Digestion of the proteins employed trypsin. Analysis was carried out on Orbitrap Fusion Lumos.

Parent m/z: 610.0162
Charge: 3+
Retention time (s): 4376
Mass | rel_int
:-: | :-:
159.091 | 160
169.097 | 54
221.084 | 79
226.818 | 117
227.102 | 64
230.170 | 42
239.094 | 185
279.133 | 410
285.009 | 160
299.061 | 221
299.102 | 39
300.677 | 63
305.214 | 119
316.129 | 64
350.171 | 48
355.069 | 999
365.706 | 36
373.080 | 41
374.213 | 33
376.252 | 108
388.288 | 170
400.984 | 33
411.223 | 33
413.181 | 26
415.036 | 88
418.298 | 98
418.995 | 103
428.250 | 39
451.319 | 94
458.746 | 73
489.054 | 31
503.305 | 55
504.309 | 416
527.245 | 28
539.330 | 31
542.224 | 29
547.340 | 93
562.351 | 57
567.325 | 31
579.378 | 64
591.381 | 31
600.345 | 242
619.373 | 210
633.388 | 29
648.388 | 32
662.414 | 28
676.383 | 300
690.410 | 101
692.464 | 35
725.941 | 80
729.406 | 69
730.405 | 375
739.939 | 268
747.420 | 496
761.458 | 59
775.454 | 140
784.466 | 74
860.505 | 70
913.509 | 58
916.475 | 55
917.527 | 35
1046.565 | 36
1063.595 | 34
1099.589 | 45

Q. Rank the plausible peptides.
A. (tmtpro)-IEEALGEK(tmtpro)APY (prob. 99%)

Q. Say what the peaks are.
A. 279.133 (y2) | 305.214 (cleaved tag) | 350.171 (y3) | 418.298 (b1) | 547.340 (b2) | 619.373 (int GEK(tmtpro)) | 633.388 (int EK(tmtpro)A) | 648.388 (a3) | 676.383 (b3) | 690.410 (int GEK(tmtpro)A) | 729.406 (b4-H2O) | 739.939 (b8^2) | 747.420 (b4) | 775.454 (b9^2) | 860.505 (b5) | 917.527 (b6) | 1046.565 (b7)

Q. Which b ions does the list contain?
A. b1, b2, b3, b4, b5, b6, b7, b8 and b9.